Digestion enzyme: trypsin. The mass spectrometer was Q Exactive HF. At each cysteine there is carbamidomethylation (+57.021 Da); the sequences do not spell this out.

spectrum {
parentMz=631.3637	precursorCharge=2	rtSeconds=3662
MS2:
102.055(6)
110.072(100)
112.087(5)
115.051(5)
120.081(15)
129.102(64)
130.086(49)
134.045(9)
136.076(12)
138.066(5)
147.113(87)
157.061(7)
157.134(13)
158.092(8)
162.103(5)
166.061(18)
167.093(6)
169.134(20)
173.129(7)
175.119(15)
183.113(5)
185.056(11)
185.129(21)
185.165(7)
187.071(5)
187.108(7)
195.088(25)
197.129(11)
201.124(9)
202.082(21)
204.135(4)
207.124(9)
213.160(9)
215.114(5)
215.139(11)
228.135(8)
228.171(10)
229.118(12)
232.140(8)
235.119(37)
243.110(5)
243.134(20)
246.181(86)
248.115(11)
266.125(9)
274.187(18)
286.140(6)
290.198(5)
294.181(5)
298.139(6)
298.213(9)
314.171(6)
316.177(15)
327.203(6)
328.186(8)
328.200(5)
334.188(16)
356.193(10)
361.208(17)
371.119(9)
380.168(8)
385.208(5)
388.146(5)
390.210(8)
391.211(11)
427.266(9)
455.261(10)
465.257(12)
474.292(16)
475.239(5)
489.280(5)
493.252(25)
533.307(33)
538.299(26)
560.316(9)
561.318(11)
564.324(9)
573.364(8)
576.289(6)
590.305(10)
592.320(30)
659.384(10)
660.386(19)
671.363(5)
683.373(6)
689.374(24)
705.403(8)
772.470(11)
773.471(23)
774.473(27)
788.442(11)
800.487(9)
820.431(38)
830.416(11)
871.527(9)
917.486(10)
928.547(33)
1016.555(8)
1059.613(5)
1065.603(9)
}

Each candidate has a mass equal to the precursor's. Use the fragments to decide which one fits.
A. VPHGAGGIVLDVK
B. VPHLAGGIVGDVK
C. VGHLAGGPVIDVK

Candidate A. Counting the matched b and y ions gives 17 for A, 9 for B and 9 for C.

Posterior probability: 90%
Annotation: 110.072 = H immonium; 129.102 = y(1)-H2O; 130.086 = y(1)-NH3; 147.113 = y(1); 169.134 = a(2); 197.129 = b(2); 228.135 = int(GGI); 228.171 = y(2)-H2O; 243.110 = int(GAGG); 246.181 = y(2); 266.125 = int(HGA); 316.177 = b(3)-H2O; 327.203 = int(GGIV); 328.186 = int(VLD); 334.188 = b(3); 361.208 = y(3); 391.211 = b(4); 427.266 = y(9)-H2O++; 474.292 = y(4); 533.307 = y(11)++; 573.364 = y(5); 576.289 = b(7); 671.363 = b(8)-H2O; 689.374 = b(8); 788.442 = b(9); 800.487 = y(8); 871.527 = y(9); 928.547 = y(10); 1016.555 = b(11); 1065.603 = y(11)
Further peaks fit a co-eluting peptide: SNEGVIVAVGTGR (2+), giving 175.119 = y(1); 202.082 = b(2); 232.140 = y(2); 388.146 = b(4); 390.210 = y(4); 489.280 = y(5); 560.316 = y(6); 659.384 = y(7); 772.470 = y(8)